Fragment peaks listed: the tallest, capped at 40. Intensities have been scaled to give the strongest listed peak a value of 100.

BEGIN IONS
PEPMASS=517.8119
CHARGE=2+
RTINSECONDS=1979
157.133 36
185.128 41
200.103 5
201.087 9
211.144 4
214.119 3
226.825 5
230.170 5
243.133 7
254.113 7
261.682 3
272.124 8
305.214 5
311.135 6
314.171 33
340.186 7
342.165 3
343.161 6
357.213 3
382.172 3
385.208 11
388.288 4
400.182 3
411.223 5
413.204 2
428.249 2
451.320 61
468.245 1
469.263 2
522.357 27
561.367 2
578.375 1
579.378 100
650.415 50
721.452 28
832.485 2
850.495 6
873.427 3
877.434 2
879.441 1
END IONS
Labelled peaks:
m/z 451.32: y1
m/z 522.36: y2
m/z 579.38: y3
m/z 650.42: y4
m/z 721.45: y5
m/z 850.50: y6
m/z 185.13: b2
m/z 314.17: b3
m/z 385.21: b4
m/z 561.37: y3-H2O
m/z 832.49: y6-H2O
m/z 157.13: a2
m/z 357.21: a4
m/z 200.10: int. AAG
m/z 201.09: int. EA
m/z 243.13: int. LE
m/z 254.11: int. EAA-H2O
m/z 272.12: int. EAA
m/z 305.21: whole tag
Hits:
#1 ALEAAGAK[TMTpro], 99%
Modified residues: a TMTpro tag on K8 | Elemental formula: C39[13C]7H80N10[15N]2O14 | Precursor mass error: -0.0 ppm | Cleavages seen: 6 of 7 | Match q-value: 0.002 | Measured neutral mass: 1033.609 Da | Order taken from the database: A1-L2

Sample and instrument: Protein cleavage by trypsin. Acquisition was done on Orbitrap Fusion Lumos.